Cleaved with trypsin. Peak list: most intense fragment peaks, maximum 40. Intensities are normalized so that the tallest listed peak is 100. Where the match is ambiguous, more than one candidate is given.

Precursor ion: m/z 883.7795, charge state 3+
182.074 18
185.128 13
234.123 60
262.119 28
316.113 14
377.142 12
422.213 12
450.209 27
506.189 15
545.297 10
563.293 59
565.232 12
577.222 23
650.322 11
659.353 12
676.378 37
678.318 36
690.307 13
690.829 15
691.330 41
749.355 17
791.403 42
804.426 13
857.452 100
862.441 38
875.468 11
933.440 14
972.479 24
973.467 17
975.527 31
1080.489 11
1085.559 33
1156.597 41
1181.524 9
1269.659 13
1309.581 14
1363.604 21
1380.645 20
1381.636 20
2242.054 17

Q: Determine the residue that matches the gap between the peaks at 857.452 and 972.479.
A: Observed 115.027, residue mass 115.027, matched to aspartate (D).

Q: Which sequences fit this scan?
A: NFDEAIDKFTQAIALDPTNHILY
Conf.: near certain, 99%
Lower-ranked matches: n/a

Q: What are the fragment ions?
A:
m/z 185.128: internal-AI
m/z 234.123: a2+
m/z 262.119: b2+
m/z 316.113: internal-DEA
m/z 377.142: b3+
m/z 450.209: internal-PTNH
m/z 506.189: b4+
m/z 563.293: internal-PTNHI
m/z 577.222: b5+
m/z 659.353: y5+
m/z 676.378: internal-PTNHIL
m/z 690.307: b6+
m/z 690.829: b12++
m/z 857.452: y7+
m/z 933.440: b8+
m/z 972.479: y8+
m/z 1080.489: b9+
m/z 1085.559: y9+
m/z 1156.597: y10+
m/z 1181.524: b10+
m/z 1269.659: y11+
m/z 1309.581: b11+
m/z 1363.604: b12-NH3+
m/z 1380.645: b12+
m/z 1381.636: b12+ 13C
m/z 2242.054: b20+